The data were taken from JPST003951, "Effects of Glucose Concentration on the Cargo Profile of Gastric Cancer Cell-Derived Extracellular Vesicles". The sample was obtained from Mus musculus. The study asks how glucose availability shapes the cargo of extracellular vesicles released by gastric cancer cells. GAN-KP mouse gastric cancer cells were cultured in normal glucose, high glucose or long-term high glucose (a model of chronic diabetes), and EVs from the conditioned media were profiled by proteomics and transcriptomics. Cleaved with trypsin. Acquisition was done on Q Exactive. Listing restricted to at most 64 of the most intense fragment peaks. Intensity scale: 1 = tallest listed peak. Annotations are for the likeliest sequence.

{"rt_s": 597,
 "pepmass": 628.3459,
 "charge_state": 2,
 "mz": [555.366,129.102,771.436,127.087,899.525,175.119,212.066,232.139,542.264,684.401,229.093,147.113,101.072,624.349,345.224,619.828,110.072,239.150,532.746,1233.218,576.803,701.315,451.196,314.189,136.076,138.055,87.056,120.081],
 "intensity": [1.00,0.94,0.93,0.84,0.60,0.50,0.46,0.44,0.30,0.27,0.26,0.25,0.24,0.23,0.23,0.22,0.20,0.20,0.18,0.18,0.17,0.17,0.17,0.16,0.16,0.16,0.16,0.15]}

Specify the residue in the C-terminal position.
That is arginine (R).

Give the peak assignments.
y5 555.366; y7 771.436; y8 899.525; y1 175.119; b2-17 212.066; y2 232.139; y6 684.401; b2 229.093; Q immonium 101.072; y3 345.224; p-17^2 619.828; b6 701.315; a1 87.056

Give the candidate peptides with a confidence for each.
NNQKSEPLIGR 99%

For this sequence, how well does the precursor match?
The expected m/z is 628.3413, making the error +7.3 ppm.

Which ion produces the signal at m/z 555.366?
It is y5 at m/z 555.366: the last 5 residues (PLIGR), charge 1+.